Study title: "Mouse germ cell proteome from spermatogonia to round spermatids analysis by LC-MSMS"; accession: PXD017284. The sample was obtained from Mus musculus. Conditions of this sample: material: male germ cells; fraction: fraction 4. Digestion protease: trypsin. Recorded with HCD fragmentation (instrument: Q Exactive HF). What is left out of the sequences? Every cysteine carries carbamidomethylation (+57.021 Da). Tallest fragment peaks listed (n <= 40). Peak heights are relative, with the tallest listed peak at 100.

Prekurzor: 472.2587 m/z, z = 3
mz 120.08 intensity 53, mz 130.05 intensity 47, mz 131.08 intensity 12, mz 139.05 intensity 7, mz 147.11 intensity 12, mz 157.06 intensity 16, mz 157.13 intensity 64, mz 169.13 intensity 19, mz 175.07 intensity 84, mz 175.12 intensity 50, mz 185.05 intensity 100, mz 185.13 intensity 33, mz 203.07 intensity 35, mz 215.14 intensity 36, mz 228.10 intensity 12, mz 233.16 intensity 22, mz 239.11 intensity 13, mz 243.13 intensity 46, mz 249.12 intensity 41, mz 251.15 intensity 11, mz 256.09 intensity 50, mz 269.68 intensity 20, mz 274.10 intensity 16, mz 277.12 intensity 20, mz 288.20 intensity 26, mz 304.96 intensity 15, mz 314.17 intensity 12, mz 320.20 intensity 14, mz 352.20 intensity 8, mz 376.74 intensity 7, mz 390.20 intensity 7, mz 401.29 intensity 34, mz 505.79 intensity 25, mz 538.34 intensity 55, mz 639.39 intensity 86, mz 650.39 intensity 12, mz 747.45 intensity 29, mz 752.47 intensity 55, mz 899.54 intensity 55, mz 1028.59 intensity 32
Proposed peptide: DSALEFLTHLIR (99%)
PTMs: none
Intensity explained: 84%
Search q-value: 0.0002
From protein: Integrator complex assembly factor BRAT1 (Brat1, Q8C3R1)
Neutral mass: 1413.754 Da
Ions assigned:
mz 120.08 intensity 53 (immonium F), mz 130.05 intensity 47 (?), mz 131.08 intensity 12 (?), mz 139.05 intensity 7 (?), mz 147.11 intensity 12 (?), mz 157.06 intensity 16 (?), mz 157.13 intensity 64 (int. AL-CO), mz 169.13 intensity 19 (?), mz 175.07 intensity 84 (a2), mz 175.12 intensity 50 (y1), mz 185.05 intensity 100 (b2-H2O), mz 185.13 intensity 33 (int. AL), mz 203.07 intensity 35 (b2), mz 215.14 intensity 36 (int. LT), mz 228.10 intensity 12 (?), mz 233.16 intensity 22 (?), mz 239.11 intensity 13 (int. TH), mz 243.13 intensity 46 (int. LE), mz 249.12 intensity 41 (int. EF-CO), mz 251.15 intensity 11 (int. HL), mz 256.09 intensity 50 (b3-H2O), mz 269.68 intensity 20 (y4²⁺), mz 274.10 intensity 16 (b3), mz 277.12 intensity 20 (int. EF), mz 288.20 intensity 26 (y2), mz 304.96 intensity 15 (?), mz 314.17 intensity 12 (int. ALE), mz 320.20 intensity 14 (y5²⁺), mz 352.20 intensity 8 (int. LTH), mz 376.74 intensity 7 (y6²⁺), mz 390.20 intensity 7 (int. LEF), mz 401.29 intensity 34 (y3), mz 505.79 intensity 25 (y8-H2O²⁺), mz 538.34 intensity 55 (y4), mz 639.39 intensity 86 (y5), mz 650.39 intensity 12 (?), mz 747.45 intensity 29 (?), mz 752.47 intensity 55 (y6), mz 899.54 intensity 55 (y7), mz 1028.59 intensity 32 (y8)